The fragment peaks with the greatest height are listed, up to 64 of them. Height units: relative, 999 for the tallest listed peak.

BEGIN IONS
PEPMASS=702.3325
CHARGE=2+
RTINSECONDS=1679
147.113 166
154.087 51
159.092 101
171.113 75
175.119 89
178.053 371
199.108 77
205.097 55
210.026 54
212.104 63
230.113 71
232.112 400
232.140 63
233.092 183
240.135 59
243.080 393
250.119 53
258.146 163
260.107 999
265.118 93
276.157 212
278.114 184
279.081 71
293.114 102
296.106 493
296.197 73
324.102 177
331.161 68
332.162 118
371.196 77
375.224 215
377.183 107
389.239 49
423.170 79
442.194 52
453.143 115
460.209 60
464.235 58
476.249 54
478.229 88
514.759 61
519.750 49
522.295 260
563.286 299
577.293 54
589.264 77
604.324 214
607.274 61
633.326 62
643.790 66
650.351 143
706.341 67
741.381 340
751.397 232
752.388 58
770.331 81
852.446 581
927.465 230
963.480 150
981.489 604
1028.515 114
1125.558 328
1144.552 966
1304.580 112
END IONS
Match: VC(cam)YETTQFVEK
Certainty: very high, 99%
Competing matches: nothing close
Mods: carbamidomethylation on C2; Intensity explained: 61%; Bonds covered: 10 of 10; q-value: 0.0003; Species: Homo sapiens; Termini: one end was not made by the enzyme; Stretches of unproven order: none
Assignments:
147.113  y1
212.104  int. TQ-H2O
230.113  int. TQ
232.112  a2
258.146  y2-H2O
260.107  b2
265.118  int. YE-CO
276.157  y2
293.114  int. YE
296.106  int. C(cam)Y-CO
324.102  int. C(cam)Y
331.161  int. TTQ
375.224  y3
377.183  int. TQF
423.170  b3
453.143  int. C(cam)YE
476.249  int. TQFV
478.229  int. TTQF
522.295  y4
633.326  y5-NH3
643.790  y10-H2O++
650.351  y5
751.397  y6
852.446  y7
963.480  y8-H2O
981.489  y8
1144.552  y9
1304.580  y10

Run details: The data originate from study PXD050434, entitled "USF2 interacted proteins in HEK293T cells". The sample was taken from Homo sapiens. Enzyme: trypsin. Acquired on Orbitrap Exploris 240 with HCD.